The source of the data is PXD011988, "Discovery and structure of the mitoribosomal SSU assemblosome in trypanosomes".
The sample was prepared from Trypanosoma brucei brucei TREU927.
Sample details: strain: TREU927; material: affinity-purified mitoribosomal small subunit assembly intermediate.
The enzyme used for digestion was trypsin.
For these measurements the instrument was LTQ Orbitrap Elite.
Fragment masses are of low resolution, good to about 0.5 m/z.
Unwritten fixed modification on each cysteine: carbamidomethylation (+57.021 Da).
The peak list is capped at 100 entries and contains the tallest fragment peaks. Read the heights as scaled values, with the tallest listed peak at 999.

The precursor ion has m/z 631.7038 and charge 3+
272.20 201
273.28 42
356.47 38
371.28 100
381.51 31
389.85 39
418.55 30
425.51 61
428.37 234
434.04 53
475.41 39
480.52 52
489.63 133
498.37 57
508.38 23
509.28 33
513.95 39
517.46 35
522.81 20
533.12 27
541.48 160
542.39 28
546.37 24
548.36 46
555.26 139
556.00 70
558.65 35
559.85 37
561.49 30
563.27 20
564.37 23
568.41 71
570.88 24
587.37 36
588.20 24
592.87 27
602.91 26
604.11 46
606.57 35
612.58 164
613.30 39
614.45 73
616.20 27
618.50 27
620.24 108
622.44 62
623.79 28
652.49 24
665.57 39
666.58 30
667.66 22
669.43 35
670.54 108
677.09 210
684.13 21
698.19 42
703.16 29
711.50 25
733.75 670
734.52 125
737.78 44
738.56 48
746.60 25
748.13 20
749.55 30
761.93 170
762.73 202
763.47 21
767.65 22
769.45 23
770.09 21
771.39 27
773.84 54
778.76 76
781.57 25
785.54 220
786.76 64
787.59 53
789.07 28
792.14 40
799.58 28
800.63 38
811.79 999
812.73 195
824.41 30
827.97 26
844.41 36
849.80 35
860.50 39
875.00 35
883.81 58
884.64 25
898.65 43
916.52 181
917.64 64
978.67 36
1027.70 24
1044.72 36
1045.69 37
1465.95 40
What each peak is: [(272.20, "y2"), (356.47, "b3"), (371.28, "y3"), (428.37, "y4"), (489.63, "b9^2"), (541.48, "y5"), (542.39, "y5 13C"), (555.26, "b10^2"), (612.58, "b11^2"), (652.49, "y6-H2O"), (665.57, "b6"), (670.54, "y6"), (677.09, "b12^2"), (733.75, "b13^2"), (761.93, "b14^2"), (778.76, "b7"), (785.54, "y7"), (811.79, "b15^2"), (849.80, "b8"), (916.52, "y8"), (917.64, "y8 13C"), (1465.95, "b13")]
Ranked matches:
#1 KKVPLVLAQMDELGVPR, 99%
Modified residues: none | Calculated monoisotopic mass: 1892.0917 Da | Precursor error: -1.1 ppm | Intensity explained: 55% | Backbone bonds with an ion: 11 of 16 | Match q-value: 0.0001 | Organism: Trypanosoma brucei | Measured neutral mass: 1892.090 Da | Order taken from the database: K1-V3, P4-V6, P16-R17